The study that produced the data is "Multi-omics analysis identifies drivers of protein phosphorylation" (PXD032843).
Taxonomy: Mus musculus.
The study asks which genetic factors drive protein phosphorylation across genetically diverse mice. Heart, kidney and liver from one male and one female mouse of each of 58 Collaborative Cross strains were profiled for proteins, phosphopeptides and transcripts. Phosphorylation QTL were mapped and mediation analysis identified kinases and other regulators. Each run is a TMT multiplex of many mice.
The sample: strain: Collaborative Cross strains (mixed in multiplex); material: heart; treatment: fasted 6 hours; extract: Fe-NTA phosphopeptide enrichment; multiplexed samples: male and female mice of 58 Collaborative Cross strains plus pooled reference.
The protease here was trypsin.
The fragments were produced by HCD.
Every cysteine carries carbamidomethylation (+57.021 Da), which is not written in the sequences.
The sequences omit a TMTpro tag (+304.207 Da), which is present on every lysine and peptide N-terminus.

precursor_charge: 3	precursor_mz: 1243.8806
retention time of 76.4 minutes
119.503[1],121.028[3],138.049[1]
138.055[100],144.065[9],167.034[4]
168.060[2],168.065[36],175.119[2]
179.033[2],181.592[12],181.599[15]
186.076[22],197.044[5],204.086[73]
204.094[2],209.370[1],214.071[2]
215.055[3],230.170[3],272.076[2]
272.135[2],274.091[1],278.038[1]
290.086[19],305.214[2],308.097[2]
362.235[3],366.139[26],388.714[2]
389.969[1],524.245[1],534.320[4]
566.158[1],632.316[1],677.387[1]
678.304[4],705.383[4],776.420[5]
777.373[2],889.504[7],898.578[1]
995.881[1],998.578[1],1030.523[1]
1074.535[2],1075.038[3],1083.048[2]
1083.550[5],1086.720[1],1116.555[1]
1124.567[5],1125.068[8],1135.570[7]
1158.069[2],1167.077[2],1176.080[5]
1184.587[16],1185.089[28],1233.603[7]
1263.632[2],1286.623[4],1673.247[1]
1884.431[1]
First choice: GTAGNALMDGASQLVGEN[Glycan:HexNAc3Hex4NeuGc1]R 90%
Chemical formula: C141[13C]7H246N30[15N]2O76S | Precursor mass error: -1.7 ppm | Cleavages seen: 8 of 18 | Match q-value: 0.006 | From protein: Fibrinogen beta chain (Fgb, Q8K0E8) | Protein's organism: Mus musculus | Precursor neutral mass: 3728.620 Da | Residues whose order the peaks leave open: T2-A3, G4-N5, M8-D9, G10-A11, S12-N18
Peak labels: 138.055 is oxonium HexNAc fragment, 144.065 is oxonium HexNAc fragment, 168.065 is oxonium HexNAc-2H2O, 175.119 is y1+, 186.076 is oxonium HexNAc-H2O, 204.086 is oxonium HexNAc, 272.135 is y2-NH3+, 290.086 is oxonium NeuGc-H2O, 305.214 is tag ion, 308.097 is oxonium NeuGc, 362.235 is b1+, 366.139 is oxonium HexHexNAc, 534.320 is b3+, 677.387 is a5+, 705.383 is b5+, 776.420 is b6+, 889.504 is b7+, 1030.523 is y10+, 1083.048 is Y0++, 1083.550 is Y0++ isotope, 1135.570 is b9+, 1184.587 is Y1++, 1185.089 is Y1++ isotope, 1263.632 is b11+